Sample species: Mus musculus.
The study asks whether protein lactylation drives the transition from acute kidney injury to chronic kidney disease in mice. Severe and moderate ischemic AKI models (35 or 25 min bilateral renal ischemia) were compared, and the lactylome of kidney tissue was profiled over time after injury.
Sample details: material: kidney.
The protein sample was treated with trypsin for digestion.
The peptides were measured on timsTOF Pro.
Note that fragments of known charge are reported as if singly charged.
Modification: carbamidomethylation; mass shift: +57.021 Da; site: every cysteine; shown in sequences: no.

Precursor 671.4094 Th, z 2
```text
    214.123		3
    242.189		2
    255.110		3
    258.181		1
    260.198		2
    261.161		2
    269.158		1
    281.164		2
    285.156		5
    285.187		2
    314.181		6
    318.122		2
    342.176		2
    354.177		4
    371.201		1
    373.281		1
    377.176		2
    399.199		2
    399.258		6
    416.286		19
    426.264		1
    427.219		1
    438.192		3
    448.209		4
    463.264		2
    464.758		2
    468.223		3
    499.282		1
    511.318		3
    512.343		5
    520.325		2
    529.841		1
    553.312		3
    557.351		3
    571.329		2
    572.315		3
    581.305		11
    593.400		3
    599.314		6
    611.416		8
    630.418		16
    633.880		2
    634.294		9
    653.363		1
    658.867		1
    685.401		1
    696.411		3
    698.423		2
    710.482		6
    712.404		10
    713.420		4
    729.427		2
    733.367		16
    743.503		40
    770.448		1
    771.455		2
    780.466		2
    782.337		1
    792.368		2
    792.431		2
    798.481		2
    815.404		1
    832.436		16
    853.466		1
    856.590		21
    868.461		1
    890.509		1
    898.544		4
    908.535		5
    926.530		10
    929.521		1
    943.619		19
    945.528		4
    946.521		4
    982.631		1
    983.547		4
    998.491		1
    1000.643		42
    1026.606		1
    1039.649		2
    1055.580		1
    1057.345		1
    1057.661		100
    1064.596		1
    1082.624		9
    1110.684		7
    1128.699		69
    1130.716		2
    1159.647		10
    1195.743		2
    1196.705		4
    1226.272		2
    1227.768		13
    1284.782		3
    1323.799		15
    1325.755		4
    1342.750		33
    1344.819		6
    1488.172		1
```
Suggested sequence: GGVAGGSILK[hydroxyisobutyryl]GVLK
How sure: 90%
Modified residues: hydroxyisobutyrylation on K10; Intensity explained: 63%; Backbone bonds with an ion: 12 of 13; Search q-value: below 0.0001; Residues whose order the peaks leave open: L13-K14
What each peak is:
1057.661: y10
1128.699: y11
1000.643: y9
743.503: y6
856.590: y7
943.619: y8
416.286: y4
630.418: y5
1227.768: y12
581.305: b8-H2O
926.530: b10
712.404: b9
1082.624: b12
1110.684: y11-H2O
599.314: b8
314.181: a5
399.258: y4-NH3
285.156: b4
983.547: b11
1284.782: y13
468.223: b7-H2O
399.199: b6
520.325: y10-H2O^2
342.176: b5
260.198: y2
1039.649: y10-H2O
982.631: y9-H2O